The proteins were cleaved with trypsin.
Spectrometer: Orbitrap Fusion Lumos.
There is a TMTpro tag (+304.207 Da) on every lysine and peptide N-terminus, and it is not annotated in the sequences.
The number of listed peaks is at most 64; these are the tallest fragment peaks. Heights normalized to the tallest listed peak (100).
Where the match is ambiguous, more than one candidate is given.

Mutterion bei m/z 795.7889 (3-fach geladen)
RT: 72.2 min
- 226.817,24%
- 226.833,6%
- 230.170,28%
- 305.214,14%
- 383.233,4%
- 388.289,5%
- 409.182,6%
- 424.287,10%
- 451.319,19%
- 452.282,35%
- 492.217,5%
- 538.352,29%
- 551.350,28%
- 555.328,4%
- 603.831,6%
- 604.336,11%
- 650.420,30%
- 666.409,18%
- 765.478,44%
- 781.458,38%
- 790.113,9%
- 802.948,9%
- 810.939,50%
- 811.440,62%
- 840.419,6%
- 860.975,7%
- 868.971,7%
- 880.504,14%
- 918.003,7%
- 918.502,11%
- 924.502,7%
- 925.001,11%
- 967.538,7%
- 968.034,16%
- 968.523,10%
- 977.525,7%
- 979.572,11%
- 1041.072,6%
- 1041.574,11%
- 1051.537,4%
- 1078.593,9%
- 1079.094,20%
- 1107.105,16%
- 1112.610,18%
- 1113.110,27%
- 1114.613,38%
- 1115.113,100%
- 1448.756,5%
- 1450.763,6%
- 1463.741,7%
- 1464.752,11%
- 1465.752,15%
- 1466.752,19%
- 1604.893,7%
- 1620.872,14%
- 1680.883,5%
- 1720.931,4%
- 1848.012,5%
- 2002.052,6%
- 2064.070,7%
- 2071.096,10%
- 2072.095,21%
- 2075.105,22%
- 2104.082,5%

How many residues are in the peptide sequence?
It contains 16 residues.

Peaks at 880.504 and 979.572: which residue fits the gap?
Taking the difference yields 99.068, in agreement with valine (V), residue mass 99.068.

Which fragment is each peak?
- y1 +K, 451.319
- y2 +S, 538.352
- y3 +Q, 666.409
- y4 +V, 765.478
- y5 +D, 880.504
- y6 +V, 979.572
- y12, 1604.893
- y12²⁺, 802.948
- y14²⁺ +VM, 918.003
- y15²⁺ +V, 967.538
- b1 +F, 452.282
- b2 +V, 551.350
- b3 +V, 650.420
- b4 +M, 781.458
- b8²⁺, 603.831
- b12, 1620.872
- b12²⁺, 810.939
- b14 +VQ, 1848.012
- b14²⁺, 924.502
- a1, 424.287
- precursor-NH3³⁺, 790.113
- whole tag, 305.214
- b12²⁺ iso1, 811.440
- y14²⁺ iso1, 918.502
- b14²⁺ iso1, 925.001
- y15²⁺ iso1, 968.034

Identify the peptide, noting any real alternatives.
#1 FVVMPGRDTVVDVQSK, probability 0.99

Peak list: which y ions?
y1, y2, y3, y4, y5, y6, y12, y14 and y15.

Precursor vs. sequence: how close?
Calc. m/z 795.7867, error +2.8 ppm.